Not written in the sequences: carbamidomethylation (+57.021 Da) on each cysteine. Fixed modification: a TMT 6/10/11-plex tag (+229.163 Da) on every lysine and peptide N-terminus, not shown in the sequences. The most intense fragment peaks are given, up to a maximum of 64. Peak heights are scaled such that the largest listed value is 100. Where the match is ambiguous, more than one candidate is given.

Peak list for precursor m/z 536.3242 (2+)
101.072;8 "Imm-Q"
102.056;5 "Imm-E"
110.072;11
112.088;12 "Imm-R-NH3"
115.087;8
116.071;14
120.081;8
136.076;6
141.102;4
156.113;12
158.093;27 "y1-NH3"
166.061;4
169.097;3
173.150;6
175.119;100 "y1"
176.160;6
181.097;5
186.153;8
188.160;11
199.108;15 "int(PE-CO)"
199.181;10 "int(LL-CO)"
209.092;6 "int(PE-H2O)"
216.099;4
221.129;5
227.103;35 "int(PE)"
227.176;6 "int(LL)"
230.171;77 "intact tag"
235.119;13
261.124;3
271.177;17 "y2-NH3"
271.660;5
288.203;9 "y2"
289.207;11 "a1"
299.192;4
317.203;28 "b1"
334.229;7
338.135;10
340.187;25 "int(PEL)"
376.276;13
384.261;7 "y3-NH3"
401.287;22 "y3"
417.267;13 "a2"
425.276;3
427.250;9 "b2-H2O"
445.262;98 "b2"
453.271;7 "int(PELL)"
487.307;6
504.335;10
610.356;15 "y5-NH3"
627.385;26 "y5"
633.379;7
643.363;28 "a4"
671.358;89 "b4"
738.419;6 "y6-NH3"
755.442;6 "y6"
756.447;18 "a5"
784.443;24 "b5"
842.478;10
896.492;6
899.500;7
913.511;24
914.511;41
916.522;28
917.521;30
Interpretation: SQPELLR, 98%
Mods: only the fixed ones
Precursor error: +4.8 ppm
Intensity explained: 69%
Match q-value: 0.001
Protein match: Kelch-like protein 40 (Klhl40, Q9D783)
Protein's organism: Mus musculus
Observed mass: 1070.634 Da

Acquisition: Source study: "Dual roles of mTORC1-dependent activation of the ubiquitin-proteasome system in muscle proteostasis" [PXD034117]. Species sampled: Mus musculus. Experimental condition: material: skeletal muscle. Peptides were generated by digestion with trypsin. Acquisition instrument: Q Exactive HF.